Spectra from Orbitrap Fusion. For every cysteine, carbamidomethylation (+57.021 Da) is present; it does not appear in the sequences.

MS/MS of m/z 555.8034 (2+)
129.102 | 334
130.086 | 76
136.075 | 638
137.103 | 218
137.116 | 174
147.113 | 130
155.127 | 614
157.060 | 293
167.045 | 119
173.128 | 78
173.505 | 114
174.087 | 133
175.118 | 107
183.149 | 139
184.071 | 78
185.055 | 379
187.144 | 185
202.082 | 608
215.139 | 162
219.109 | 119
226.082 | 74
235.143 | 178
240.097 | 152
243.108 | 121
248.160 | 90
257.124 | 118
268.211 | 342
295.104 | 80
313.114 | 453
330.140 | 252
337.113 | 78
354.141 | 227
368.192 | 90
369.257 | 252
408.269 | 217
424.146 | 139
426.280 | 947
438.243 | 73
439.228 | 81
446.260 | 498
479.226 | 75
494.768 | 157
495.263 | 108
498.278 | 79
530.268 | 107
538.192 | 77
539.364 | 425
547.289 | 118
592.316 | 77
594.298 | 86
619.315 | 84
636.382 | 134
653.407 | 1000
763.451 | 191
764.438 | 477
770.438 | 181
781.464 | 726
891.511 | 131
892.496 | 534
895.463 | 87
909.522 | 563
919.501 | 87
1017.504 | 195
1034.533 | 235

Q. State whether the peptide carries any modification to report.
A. Yes. Reportable: a heavy SILAC label on K10.

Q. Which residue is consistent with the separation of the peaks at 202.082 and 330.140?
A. With a residue mass of 128.059, glutamine (Q) matches the gap of 128.058.

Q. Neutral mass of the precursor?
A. 1109.592 Da, the result of (m/z minus 1.00728) times 2.

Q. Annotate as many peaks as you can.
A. 155.127 y1+ +K(+8), 268.211 y2+ +I, 369.257 y3+ +T, 426.280 y4+ +G, 539.364 y5+ +L, 653.407 y6+ +N, 781.464 y7+ +Q, 909.522 y8+ +Q, 202.082 b2+ +SN, 330.140 b3+ +Q, 137.116 y1-H2O+, 408.269 y4-H2O+, 636.382 y6-NH3+, 763.451 y7-H2O+, 764.438 y7-NH3+, 891.511 y8-H2O+, 892.496 y8-NH3+, 446.260 y8-H2O++, 184.071 b2-H2O+, 185.055 b2-NH3+, 313.114 b3-NH3+, 174.087 a2+, 547.289 parent-NH3++, 187.144 TI-CO internal, 215.139 TI internal, 243.108 NQ internal, 257.124 QQ internal

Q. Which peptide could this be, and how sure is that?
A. SNQQNLGTIK(+8) [0.99]

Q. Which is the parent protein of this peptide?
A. Ribonucleoside-diphosphate reductase large subunit (RRM1, P23921), residues 415 to 424.

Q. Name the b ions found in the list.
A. b2 and b3.

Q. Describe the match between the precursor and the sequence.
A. With a calculated m/z of 555.8033, the error comes to +0.2 ppm.